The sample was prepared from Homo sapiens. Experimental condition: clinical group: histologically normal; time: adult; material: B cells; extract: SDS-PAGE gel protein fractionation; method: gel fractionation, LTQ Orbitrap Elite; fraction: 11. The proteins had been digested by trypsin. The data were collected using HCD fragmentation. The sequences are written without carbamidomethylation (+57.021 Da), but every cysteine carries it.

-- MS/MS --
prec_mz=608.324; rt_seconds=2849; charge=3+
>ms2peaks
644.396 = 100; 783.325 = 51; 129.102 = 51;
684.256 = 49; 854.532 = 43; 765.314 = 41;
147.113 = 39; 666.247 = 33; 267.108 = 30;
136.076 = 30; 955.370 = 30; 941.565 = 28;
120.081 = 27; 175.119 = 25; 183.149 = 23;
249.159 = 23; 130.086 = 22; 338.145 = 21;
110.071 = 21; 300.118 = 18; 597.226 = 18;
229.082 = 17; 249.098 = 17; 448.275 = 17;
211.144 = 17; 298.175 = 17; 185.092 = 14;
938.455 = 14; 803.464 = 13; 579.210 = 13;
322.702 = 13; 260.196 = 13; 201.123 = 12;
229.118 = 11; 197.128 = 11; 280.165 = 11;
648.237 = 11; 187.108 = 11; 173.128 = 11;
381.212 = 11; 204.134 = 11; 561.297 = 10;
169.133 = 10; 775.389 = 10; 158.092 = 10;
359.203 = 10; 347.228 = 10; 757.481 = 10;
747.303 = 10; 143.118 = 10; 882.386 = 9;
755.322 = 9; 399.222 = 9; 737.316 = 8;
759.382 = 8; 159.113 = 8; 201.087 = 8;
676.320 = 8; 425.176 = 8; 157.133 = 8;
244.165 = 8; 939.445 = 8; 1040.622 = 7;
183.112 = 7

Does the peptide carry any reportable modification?
No reportable modification.

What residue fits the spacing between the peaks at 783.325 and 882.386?
The gap comes to 99.061. The residue that fits is valine (V), residue mass 99.068.

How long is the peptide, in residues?
The peptide has 18 residues.

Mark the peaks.
y(1)	147.11
y(3)	347.23
y(4)	448.28
y(6)	644.40
y(6)^2+	322.70
y(7)	757.48
y(8)	854.53
y(9)	941.57
b(2)	267.11
b(3)	338.15
b(4)	425.18
b(6)	597.23
b(7)	684.26
b(8)	783.33
b(9)	882.39
y(1)-H2O	129.10
y(1)-NH3	130.09
b(2)-H2O	249.10
b(6)-H2O	579.21
b(7)-H2O	666.25
b(8)-H2O	765.31
internal SV-CO	159.11
internal PV-CO	169.13
internal VT-CO	173.13
internal VT-H2O	183.11
internal PL-CO	183.15
internal SP	185.09
internal SV	187.11
internal PV	197.13
internal VT	201.12
internal PL	211.14
internal SPL-H2O	280.17
internal SPL	298.18
internal PVTT	399.22
imm H	110.07

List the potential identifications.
{"EHASGDSVVSPLPVTTVK": "almost certain"}